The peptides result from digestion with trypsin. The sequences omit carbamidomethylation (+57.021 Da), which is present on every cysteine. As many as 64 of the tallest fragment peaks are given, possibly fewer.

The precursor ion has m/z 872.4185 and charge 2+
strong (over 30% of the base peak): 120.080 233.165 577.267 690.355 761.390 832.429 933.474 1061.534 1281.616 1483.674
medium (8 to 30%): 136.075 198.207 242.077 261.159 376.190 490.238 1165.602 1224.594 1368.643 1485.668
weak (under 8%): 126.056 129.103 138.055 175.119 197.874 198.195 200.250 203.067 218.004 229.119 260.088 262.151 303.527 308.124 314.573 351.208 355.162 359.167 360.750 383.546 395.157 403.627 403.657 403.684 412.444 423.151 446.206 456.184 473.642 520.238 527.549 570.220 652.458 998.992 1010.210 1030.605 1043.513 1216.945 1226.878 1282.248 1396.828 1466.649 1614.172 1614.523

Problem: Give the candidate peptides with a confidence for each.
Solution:
1) FIDSGYQTAALSNNSR	very strong, 99%

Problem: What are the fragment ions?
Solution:
| m/z | ion |
|---|---|
| 175.119 | y1 |
| 262.151 | y2 |
| 490.238 | y4 |
| 577.267 | y5 |
| 690.355 | y6 |
| 761.390 | y7 |
| 832.429 | y8 |
| 933.474 | y9 |
| 1061.534 | y10 |
| 1224.594 | y11 |
| 1281.616 | y12 |
| 1483.674 | y14 |
| 261.159 | b2 |
| 376.190 | b3 |
| 520.238 | b5 |
| 1368.643 | b13 |
| 359.167 | y3-NH3 |
| 1043.513 | y10-H2O |
| 1466.649 | y14-NH3 |
| 233.165 | a2 |
| 203.067 | internal-DS |
| 229.119 | internal-ID |
| 242.077 | internal-DSG-H2O |
| 260.088 | internal-DSG |
| 308.124 | internal-SGY |
| 423.151 | internal-DSGY |
| 120.080 | F immonium |
| 136.075 | Y immonium |

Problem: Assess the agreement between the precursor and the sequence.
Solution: Computed m/z 872.4185, giving 0.0 ppm error.

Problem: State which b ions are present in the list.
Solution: b2, b3, b5 and b13.

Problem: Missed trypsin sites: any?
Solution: It has none.